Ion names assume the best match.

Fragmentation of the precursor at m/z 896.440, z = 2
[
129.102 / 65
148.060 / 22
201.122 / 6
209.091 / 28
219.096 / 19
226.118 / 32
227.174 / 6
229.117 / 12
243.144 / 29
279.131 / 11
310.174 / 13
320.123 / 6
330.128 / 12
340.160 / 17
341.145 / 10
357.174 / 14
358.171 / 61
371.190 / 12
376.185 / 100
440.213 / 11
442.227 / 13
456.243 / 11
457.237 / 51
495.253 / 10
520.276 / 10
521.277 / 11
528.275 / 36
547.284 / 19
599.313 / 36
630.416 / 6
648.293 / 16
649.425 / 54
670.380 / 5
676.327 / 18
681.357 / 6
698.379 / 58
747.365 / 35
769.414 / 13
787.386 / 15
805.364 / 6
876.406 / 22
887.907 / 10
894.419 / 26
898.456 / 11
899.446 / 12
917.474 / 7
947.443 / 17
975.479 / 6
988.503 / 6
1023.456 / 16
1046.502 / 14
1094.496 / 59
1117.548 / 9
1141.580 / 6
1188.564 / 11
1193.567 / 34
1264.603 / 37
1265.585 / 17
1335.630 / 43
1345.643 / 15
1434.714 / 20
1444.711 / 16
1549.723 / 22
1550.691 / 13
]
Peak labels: y1 = 148.060, internal VE-28 = 201.122, y2 = 219.096, b2-17 = 226.118, internal VE = 229.117, b2 = 243.144, internal DGF = 320.123, y3-18 = 330.128, b3-18 = 340.160, b3-17 = 341.145, internal DVAA = 357.174, b3 = 358.171, internal AVAE = 371.190, internal FVE = 376.185, b4-17 = 440.213, b4 = 457.237, b5 = 528.275, b6 = 599.313, b7-17 = 681.357, b7 = 698.379, b8 = 769.414, b15^2 = 787.386, y8-18 = 876.406, y8 = 894.419, b9 = 898.456, y9 = 1023.456, y10 = 1094.496, b11 = 1141.580, y11 = 1193.567, y12 = 1264.603, y13 = 1335.630, y14 = 1434.714, y15 = 1549.723
Proposed sequence: NKDVAAVAEKDGFVEAE, almost certain, 99%
Mods: none; Chemical formula: C77H122N20O29; Theoretical neutral mass: 1790.8687 Da; Matched intensity: 64%; Bonds covered: 11 of 16; From protein: Small ribosomal subunit protein uS2 (rpsB, Q9KPV2); Residues: 226-242; Species: Vibrio cholerae

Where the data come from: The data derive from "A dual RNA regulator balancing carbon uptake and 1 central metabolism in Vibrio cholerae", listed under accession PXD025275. This sample is of Vibrio cholerae O1 biovar El Tor str. N16961 origin. Experimental condition: material: cell lysate immunoprecipitate; genotype: wild type with SPA-tagged vcdP over-expression plasmid; treatment: anti-FLAG pull-down; medium: LB; time: mid-log phase. The peptides come from proteins digested with trypsin. Instrument: Q Exactive Plus; fragmentation: HCD.